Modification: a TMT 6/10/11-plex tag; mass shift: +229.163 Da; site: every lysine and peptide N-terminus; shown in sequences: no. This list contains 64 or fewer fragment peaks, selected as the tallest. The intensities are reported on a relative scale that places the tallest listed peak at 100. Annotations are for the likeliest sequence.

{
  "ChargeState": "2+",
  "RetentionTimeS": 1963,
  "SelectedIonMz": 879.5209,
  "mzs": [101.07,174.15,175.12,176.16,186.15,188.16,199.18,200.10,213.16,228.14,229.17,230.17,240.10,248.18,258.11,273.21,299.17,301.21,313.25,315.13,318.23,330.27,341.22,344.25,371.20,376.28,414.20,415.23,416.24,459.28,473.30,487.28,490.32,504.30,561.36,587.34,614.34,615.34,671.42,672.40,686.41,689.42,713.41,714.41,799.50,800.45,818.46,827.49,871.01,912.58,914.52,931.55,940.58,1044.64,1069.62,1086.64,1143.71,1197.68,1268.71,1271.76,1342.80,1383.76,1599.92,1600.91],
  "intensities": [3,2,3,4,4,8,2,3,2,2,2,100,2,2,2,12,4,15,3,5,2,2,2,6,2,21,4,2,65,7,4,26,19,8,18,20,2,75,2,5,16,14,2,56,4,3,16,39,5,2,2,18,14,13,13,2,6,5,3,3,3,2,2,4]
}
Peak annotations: [(376.28, "y1 +K"), (490.32, "y2 +N"), (561.36, "y3 +A"), (689.42, "y4 +Q"), (818.46, "y5 +E"), (931.55, "y6 +I"), (1044.64, "y7 +I"), (1143.71, "y8 +V"), (1271.76, "y9 +Q"), (1342.80, "y10 +A"), (301.21, "b1 +A"), (416.24, "b2 +D"), (487.28, "b3 +A"), (615.34, "b4 +Q"), (714.41, "b5 +V"), (827.49, "b6 +I"), (940.58, "b7 +I"), (1069.62, "b8 +E"), (1197.68, "b9 +Q"), (473.30, "y2-NH3"), (672.40, "y4-NH3"), (800.45, "y5-H2O"), (914.52, "y6-NH3"), (273.21, "a1"), (459.28, "a3"), (587.34, "a4"), (686.41, "a5"), (799.50, "a6"), (912.58, "a7"), (871.01, "p-NH3(2+)"), (200.10, "int(AQ)"), (213.16, "int(VI)"), (228.14, "int(QV)"), (240.10, "int(EQ-H2O)"), (258.11, "int(EQ)"), (299.17, "int(AQV)"), (315.13, "int(DAQ)"), (341.22, "int(QVI)"), (371.20, "int(IEQ)"), (414.20, "int(DAQV)"), (101.07, "immonium Q"), (230.17, "tag ion")]
Peptide candidates:
* ADAQVIIEQANK	0.99
Modifications: only the fixed ones
Formula: C71[13C]8H134N18[15N]2O24
Calculated mass: 1757.0089 Da
Mass error: +10.4 ppm
Matched intensity: 90%
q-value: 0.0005
Observed mass: 1757.027 Da
Residues the ladder does not order: none

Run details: Digest: trypsin. The fragments were produced by HCD.